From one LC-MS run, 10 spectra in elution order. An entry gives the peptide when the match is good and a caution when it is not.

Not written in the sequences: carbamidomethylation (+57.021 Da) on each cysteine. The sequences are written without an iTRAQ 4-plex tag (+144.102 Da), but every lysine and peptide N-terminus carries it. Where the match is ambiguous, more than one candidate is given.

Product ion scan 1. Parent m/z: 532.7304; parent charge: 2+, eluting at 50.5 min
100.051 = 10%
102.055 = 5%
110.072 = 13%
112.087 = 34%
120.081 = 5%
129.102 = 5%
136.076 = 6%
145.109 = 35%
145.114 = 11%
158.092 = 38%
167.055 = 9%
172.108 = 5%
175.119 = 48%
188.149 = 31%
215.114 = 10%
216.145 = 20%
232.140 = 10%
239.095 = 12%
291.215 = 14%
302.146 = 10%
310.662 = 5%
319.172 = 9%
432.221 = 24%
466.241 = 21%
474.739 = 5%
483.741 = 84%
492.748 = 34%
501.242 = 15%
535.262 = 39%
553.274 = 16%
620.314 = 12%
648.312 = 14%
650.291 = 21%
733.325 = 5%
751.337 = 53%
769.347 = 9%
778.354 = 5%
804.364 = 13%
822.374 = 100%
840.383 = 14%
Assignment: ATDS[Phospho]FSGR
Match probability: 0.99
Modified residues: phosphorylation on S4 | Chemical formula: C38[13C]3H66N12[15N]O18P | Matched intensity: 63% | Taxon: Mus musculus
Peak assignments:
imm. R-NH3: 112.087
imm. F: 120.081
cleaved tag: 145.109
y(1)-NH3: 158.092
y(1): 175.119
a(1): 188.149
y(2)-NH3: 215.114
b(1): 216.145
y(2): 232.140
y(3)-NH3: 302.146
y(3): 319.172
b(3): 432.221
y(4): 466.241
precursor-H3PO4^2+: 483.741
b(4)-H3PO4: 501.242
y(5)-H3PO4: 535.262
b(5)-H3PO4: 648.312
y(6)-H3PO4: 650.291
y(7)-H3PO4: 751.337

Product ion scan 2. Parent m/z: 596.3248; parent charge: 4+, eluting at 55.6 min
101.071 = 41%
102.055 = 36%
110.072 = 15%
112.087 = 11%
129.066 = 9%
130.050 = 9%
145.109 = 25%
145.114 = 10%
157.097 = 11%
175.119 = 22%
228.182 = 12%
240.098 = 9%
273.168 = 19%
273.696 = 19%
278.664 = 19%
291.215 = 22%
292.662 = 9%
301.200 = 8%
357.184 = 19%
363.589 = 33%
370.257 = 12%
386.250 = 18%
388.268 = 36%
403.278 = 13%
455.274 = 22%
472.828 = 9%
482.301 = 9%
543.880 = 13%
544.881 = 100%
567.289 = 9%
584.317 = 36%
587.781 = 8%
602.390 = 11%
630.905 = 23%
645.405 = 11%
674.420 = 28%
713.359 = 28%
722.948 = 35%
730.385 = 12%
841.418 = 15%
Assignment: QLS[Phospho]EEQPSGNGVKKPK
Match probability: 0.99
Modified residues: phosphorylation on S3 | Chemical formula: C89[13C]12H173N26[15N]4O33P | Matched intensity: 56% | Taxon: Mus musculus
Peak assignments:
imm. Q: 101.071
imm. E: 102.055
cleaved tag: 145.109
internal GV: 157.097
b(1): 273.168
y(1): 291.215
y(6)^3+: 363.589
y(2)-H2O: 370.257
b(2): 386.250
y(2): 388.268
b(3)-H3PO4: 455.274
y(6)^2+: 544.881
b(4)-H3PO4: 584.317
b(5)-H3PO4: 713.359
b(6)-H3PO4: 841.418

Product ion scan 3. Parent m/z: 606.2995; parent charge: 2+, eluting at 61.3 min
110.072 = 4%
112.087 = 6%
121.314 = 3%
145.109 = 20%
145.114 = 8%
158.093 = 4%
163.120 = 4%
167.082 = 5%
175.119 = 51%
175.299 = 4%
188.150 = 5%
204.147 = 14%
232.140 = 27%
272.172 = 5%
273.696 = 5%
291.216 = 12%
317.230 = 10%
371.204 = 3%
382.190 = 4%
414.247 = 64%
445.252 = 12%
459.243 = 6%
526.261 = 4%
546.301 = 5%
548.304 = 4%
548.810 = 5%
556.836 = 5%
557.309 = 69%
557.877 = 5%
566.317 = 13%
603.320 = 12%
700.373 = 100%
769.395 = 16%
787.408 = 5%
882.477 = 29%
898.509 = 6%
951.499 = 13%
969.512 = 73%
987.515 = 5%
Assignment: SLS[Phospho]PGTGGGVR
Match probability: 0.99
Modified residues: phosphorylation on S3 | Chemical formula: C44[13C]3H83N15[15N]O19P | Matched intensity: 68% | Taxon: Mus musculus
Peak assignments:
imm. R-NH3: 112.087
cleaved tag: 145.109
y(1)-NH3: 158.093
y(1): 175.119
a(1): 204.147
b(1): 232.140
a(2): 317.230
y(4)-NH3: 371.204
b(3)-H3PO4: 414.247
y(5): 445.252
y(6): 546.301
precursor-H3PO4^2+: 557.309
y(7): 603.320
y(8): 700.373
y(9)-H3PO4: 769.395
y(10)-H3PO4: 882.477

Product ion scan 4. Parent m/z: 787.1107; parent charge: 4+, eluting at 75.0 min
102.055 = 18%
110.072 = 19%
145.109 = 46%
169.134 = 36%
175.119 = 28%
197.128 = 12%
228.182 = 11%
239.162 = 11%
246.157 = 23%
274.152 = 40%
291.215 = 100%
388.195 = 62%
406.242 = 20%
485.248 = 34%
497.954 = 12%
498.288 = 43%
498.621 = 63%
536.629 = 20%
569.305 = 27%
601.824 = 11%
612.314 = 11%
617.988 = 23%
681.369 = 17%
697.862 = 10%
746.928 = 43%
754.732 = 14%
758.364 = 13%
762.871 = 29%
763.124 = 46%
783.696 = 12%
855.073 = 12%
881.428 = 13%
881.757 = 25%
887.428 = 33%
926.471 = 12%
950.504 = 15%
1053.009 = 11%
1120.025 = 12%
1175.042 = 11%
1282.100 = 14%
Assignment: ENPPVEDS[Phospho]SDEDDKRNPGNLYDK
Match probability: 0.60
Also possible: ENPPVEDSS[Phospho]DEDDKRNPGNLYDK (prob. 0.40)
Too few site-determining ions to place the modification firmly.
Taxon: Mus musculus
Peak assignments (first sequence):
imm. E: 102.055
cleaved tag: 145.109
internal PV-CO: 169.134
internal PV: 197.128
a(1): 246.157
b(1): 274.152
y(1): 291.215
b(2): 388.195
y(2): 406.242
b(3): 485.248
y(10)^3+: 498.288
y(10)^3+ M+1: 498.621
y(11)^3+: 536.629
y(3): 569.305
y(9)-H2O^2+: 601.824
y(13)^3+: 617.988
b(5): 681.369
y(10)^2+: 746.928
y(13)^2+: 926.471
y(7): 950.504
y(20)-H3PO4^2+: 1282.100

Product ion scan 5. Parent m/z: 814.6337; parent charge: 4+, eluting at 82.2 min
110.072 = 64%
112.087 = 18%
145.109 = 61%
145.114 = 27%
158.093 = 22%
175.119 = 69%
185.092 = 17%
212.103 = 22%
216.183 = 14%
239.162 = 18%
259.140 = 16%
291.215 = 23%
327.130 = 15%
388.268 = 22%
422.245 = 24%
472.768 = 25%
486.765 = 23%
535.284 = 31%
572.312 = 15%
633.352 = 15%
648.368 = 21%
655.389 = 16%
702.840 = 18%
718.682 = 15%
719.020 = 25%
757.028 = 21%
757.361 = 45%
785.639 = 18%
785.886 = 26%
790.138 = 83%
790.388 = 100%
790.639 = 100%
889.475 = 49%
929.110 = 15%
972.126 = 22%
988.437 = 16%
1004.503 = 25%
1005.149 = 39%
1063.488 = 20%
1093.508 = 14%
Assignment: VETVNREPLTMHSDREDDTAS[Phospho]ISTATR
Match probability: 0.75
Also possible: VETVNREPLTMHSDREDDT[Phospho]ASISTATR (prob. 0.15)
Too few site-determining ions to place the modification firmly.
Taxon: Mus musculus
Peak assignments (first sequence):
imm. H: 110.072
imm. R-NH3: 112.087
cleaved tag: 145.109
y(1)-NH3: 158.093
y(1): 175.119
a(1): 216.183
y(2)-NH3: 259.140
b(6)^2+: 422.245
b(7)^2+: 486.765
y(5): 535.284
b(10)-H2O^2+: 633.352
y(6): 648.368
y(13)-H3PO4^2+: 702.840
b(17)^3+: 718.682
b(17)^3+ M+1: 719.020
b(18)^3+: 757.028
b(18)^3+ M+1: 757.361
precursor-H3PO4^4+: 790.138
precursor-H3PO4^4+ M+1: 790.388
precursor-H3PO4^4+ M+2: 790.639
y(9)-H3PO4: 889.475
y(18)-H3PO4^2+: 988.437
y(10)-H3PO4: 1004.503
y(20)-H3PO4^2+: 1093.508

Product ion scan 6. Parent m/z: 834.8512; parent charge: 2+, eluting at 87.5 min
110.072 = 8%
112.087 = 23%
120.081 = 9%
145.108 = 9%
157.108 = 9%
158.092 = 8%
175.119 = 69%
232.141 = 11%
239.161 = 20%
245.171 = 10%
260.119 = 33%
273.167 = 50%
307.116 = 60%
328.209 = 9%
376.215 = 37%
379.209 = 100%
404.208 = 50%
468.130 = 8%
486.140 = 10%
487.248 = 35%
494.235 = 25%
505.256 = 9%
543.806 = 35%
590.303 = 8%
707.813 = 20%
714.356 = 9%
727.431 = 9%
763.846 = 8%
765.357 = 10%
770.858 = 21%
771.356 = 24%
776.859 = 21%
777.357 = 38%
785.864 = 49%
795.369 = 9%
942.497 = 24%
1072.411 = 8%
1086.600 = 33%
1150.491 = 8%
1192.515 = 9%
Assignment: GAMTS[Phospho]SMERDFGR
Match probability: 0.55
Also possible: GAMTSS[Phospho]MERDFGR (prob. 0.40)
Too few site-determining ions to place the modification firmly.
Taxon: Mus musculus
Peak assignments (first sequence):
imm. R-NH3: 112.087
imm. F: 120.081
cleaved tag: 145.108
y(1)-H2O: 157.108
y(1)-NH3: 158.092
y(1): 175.119
y(2): 232.141
a(2): 245.171
b(2): 273.167
a(3): 376.215
y(3): 379.209
b(3): 404.208
b(4)-H2O: 487.248
y(4): 494.235
b(4): 505.256
precursor-H3PO4^2+: 785.864
b(10)-H3PO4: 1192.515

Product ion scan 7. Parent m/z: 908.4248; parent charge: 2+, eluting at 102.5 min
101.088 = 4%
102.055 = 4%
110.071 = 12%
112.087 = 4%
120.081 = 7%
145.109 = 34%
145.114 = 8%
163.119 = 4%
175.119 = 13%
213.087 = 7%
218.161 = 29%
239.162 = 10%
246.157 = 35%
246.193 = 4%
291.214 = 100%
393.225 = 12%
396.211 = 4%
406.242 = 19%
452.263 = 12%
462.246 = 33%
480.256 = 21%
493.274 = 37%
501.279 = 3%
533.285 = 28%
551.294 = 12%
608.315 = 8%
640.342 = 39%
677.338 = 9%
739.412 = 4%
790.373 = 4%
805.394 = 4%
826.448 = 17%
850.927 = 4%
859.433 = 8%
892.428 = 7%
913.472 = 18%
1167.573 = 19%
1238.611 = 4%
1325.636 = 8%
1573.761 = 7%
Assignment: TFSAGS[Phospho]QSSVFSDK
Match probability: 0.98
Modified residues: phosphorylation on S6 | Chemical formula: C70[13C]6H119N18[15N]2O29P | Matched intensity: 85% | Taxon: Mus musculus
Peak assignments:
imm. F: 120.081
cleaved tag: 145.109
a(1): 218.161
b(1): 246.157
y(1): 291.214
b(2): 393.225
y(2): 406.242
a(3): 452.263
b(3)-H2O: 462.246
b(3): 480.256
y(3): 493.274
b(4)-H2O: 533.285
b(4): 551.294
b(5): 608.315
y(4): 640.342
b(6)-H3PO4: 677.338
y(5): 739.412
b(7)-H3PO4: 805.394
y(6): 826.448
precursor-H3PO4^2+: 859.433
b(8)-H3PO4: 892.428
y(7): 913.472
y(10)-H3PO4: 1167.573
y(11)-H3PO4: 1238.611
y(12)-H3PO4: 1325.636

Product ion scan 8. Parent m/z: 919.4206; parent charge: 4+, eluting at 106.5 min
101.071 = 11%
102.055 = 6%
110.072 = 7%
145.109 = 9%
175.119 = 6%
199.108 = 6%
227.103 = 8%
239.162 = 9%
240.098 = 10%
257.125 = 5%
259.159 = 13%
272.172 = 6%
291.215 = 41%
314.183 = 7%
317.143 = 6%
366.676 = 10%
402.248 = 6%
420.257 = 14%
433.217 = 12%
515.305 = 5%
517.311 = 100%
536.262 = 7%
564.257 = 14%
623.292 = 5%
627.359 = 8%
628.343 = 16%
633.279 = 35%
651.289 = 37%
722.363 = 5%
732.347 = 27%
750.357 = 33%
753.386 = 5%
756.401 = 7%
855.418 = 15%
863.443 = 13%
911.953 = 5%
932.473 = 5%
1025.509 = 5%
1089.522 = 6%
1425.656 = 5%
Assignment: SGSGMSVISSSSVDQRLPEEPSS[Phospho]EDEQQPEK
Match probability: 0.50
Also possible: SGSGMSVISSSSVDQRLPEEPS[Phospho]SEDEQQPEK (prob. 0.40)
Too few site-determining ions to place the modification firmly.
Taxon: Mus musculus
Peak assignments (first sequence):
imm. Q: 101.071
imm. E: 102.055
cleaved tag: 145.109
internal PE-CO: 199.108
internal PE: 227.103
internal QQ: 257.125
y(3)^2+: 259.159
y(1): 291.215
y(4)-H2O^2+: 314.183
y(2)-H2O: 402.248
y(2): 420.257
b(4): 433.217
y(3): 517.311
a(5): 536.262
b(5): 564.257
a(6): 623.292
y(4)-H2O: 627.359
y(4)-NH3: 628.343
b(6)-H2O: 633.279
b(6): 651.289
a(7): 722.363
b(7)-H2O: 732.347
b(7): 750.357
y(5)-NH3: 756.401
b(16)^2+: 855.418
b(8): 863.443
b(17)^2+: 911.953
b(20)^2+: 1089.522
b(14): 1425.656

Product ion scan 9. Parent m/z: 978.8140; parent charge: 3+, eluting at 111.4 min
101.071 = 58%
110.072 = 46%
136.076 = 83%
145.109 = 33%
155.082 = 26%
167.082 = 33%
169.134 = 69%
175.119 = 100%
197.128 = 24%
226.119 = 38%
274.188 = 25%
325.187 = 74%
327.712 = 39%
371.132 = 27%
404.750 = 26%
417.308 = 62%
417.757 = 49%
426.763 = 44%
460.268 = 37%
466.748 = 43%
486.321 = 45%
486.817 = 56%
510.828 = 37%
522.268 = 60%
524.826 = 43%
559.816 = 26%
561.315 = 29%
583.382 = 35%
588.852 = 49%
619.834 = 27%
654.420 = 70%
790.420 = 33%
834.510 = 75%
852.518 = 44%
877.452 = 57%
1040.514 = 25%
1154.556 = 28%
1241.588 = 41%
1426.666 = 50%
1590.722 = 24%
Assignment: KPS[Phospho]APTPVQAYGQSNYSTQTWVR
Match probability: 0.95
Modified residues: phosphorylation on S3 | Chemical formula: C122[13C]6H197N34[15N]2O41P | Matched intensity: 67% | Taxon: Mus musculus
Peak assignments:
imm. Q: 101.071
imm. Y: 136.076
cleaved tag: 145.109
internal PV-CO: 169.134
y(1): 175.119
internal PV: 197.128
y(2): 274.188
internal PVQ: 325.187
b(4)-H3PO4^2+: 327.712
b(1): 417.308
b(6)-H3PO4^2+: 426.763
y(3): 460.268
b(6)-H2O^2+: 466.748
b(8)-H3PO4^2+: 524.826
y(4): 561.315
b(3)-H3PO4: 583.382
b(9)-H3PO4^2+: 588.852
b(4)-H3PO4: 654.420
y(6): 790.420
b(6)-H3PO4: 852.518
y(7): 877.452
y(8): 1040.514
y(9): 1154.556
y(10): 1241.588
y(12): 1426.666

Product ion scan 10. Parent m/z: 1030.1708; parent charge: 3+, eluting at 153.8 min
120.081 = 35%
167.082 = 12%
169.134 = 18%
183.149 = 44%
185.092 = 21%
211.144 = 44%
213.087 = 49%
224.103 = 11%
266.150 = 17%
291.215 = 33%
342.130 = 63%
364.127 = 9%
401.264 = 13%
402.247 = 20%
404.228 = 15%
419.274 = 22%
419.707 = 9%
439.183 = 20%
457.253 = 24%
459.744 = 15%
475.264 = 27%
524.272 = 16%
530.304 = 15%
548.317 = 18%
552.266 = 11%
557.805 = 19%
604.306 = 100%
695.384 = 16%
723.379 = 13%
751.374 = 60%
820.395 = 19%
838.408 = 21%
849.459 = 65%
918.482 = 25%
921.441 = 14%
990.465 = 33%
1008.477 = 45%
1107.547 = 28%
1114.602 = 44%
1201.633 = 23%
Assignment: TASAEFSTSVPDEPLLSPVS[Phospho]PGFEQK
Match probability: 0.99
Modified residues: phosphorylation on S20 | Chemical formula: C129[13C]6H211N30[15N]2O48P | Matched intensity: 92% | Taxon: Mus musculus
Peak assignments:
imm. F: 120.081
internal SP-H2O: 167.082
internal PL-CO: 183.149
internal SP: 185.092
internal PL: 211.144
internal PD: 213.087
y(3)-NH3^2+: 266.150
y(1): 291.215
internal PDE: 342.130
internal PVS[Phospho]: 364.127
y(2)-H2O: 401.264
y(2)-NH3: 402.247
b(3): 404.228
y(2): 419.274
internal PDEP: 439.183
b(4)-H2O: 457.253
y(7)-H3PO4^2+: 459.744
b(4): 475.264
y(3)-H2O: 530.304
y(3): 548.317
internal PDEPL: 552.266
y(9)-H3PO4^2+: 557.805
b(5): 604.306
y(4): 695.384
a(6): 723.379
b(6): 751.374
b(7)-H2O: 820.395
b(7): 838.408
y(6): 849.459
y(7)-H3PO4: 918.482
b(8)-H2O: 921.441
b(9)-H2O: 1008.477
b(10)-H2O: 1107.547
y(9)-H3PO4: 1114.602
y(10)-H3PO4: 1201.633

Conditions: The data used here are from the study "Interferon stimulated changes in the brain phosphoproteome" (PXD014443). The sample was prepared from Mus musculus. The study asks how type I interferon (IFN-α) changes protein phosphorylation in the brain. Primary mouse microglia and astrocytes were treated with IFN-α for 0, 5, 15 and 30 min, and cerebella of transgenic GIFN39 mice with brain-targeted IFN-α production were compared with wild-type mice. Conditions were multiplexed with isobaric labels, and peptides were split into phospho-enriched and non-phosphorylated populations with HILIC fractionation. Sample details: material: primary astrocytes; extract: singly phosphorylated peptides; fraction: 2. Cleaved with trypsin. Data were collected on Q Exactive.